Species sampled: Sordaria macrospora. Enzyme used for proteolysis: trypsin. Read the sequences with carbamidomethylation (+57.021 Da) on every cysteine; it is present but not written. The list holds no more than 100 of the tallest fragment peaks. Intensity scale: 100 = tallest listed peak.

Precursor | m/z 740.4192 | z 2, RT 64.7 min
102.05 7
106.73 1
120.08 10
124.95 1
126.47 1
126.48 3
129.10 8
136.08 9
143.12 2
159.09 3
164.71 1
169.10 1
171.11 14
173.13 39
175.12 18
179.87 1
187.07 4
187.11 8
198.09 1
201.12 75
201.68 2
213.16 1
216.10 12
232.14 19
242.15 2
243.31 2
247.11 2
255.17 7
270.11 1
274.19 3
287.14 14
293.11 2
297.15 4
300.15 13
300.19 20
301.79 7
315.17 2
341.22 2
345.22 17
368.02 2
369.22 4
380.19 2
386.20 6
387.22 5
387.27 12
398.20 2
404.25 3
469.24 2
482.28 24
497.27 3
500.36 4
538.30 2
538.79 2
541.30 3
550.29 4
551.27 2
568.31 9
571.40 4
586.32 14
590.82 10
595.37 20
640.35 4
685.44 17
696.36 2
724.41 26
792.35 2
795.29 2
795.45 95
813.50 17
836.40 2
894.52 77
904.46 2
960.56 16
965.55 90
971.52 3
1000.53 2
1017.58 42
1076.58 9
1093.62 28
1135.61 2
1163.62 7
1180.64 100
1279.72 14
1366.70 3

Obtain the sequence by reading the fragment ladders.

Neutral mass 1478.824 Da (precursor m/z 740.4192, 2+).

y series, read from the C-terminus, starting from water plus a proton (19.018):
y1 175.12: +156.10 = R
y2 232.14: +57.02 = G
y3 345.22: +113.08 = L/I
y4 482.28: +137.06 = H
y5 595.37: +113.09 = L/I
y6 724.41: +129.04 = E
y7 795.45: +71.04 = A
y8 894.52: +99.07 = V
y9 965.55: +71.03 = A
y10 1093.62: +128.07 = Q
y11 1180.64: +87.02 = S
y12 1279.72: +99.08 = V
Intact peptide (MH+) less the final y ion: 200.11 = a gap (could be L/I + S, or T + V, in either order)

b series, read from the N-terminus, starting from a proton (1.007):
b2 201.12: +200.11 = a gap (could be L/I + S, or T + V, in either order)
b3 300.19: +99.07 = V
b4 387.22: +87.03 = S
b6 586.32: +199.10 = a gap (could be A + Q, in either order)
b(n) 1135.61: +549.29 = unidentified residues
MH+ - H2O - last b ion: 326.21 = unidentified residues

Sequence with mass gaps: {200.11}VSQAVAELHLGR. L = Leu or Ile.

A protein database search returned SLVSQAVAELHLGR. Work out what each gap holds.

200.11: SL, 200.116 by calculation
Total: 1478.821 Da calculated, 1478.824 Da from the precursor.

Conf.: firm
Labelled peaks: E immonium = 102.05 | int VS-H2O = 169.10 | a2 = 173.13 | y1 = 175.12 | int VS = 187.11 | int SQ-H2O = 198.09 | b2 = 201.12 | int LV = 213.16 | int SQ = 216.10 | y2 = 232.14 | int AVA = 242.15 | int SQA = 287.14 | b3 = 300.19 | y3 = 345.22 | b4-H2O = 369.22 | int ELH = 380.19 | int VSQA = 386.20 | b4 = 387.22 | y4 = 482.28 | b5-H2O = 497.27 | y10-H2O(2+) = 538.30 | b11(2+) = 568.31 | b6 = 586.32 | y11(2+) = 590.82 | y5 = 595.37 | y12(2+) = 640.35 | y6 = 724.41 | y7 = 795.45 | y8 = 894.52 | y9 = 965.55 | y10-NH3 = 1076.58 | y10 = 1093.62 | b11 = 1135.61 | y11-NH3 = 1163.62 | y11 = 1180.64 | y12 = 1279.72
Likely interfering peptide: LGEYGFQNALIVR/2 at m/z 740.40, with b2 = 171.11 | y2 = 274.19 | b3 = 300.15 | y3 = 387.27 | y4 = 500.36 | y5 = 571.40 | y7 = 813.50 | y8 = 960.56 | y9 = 1017.58 | y12 = 1366.70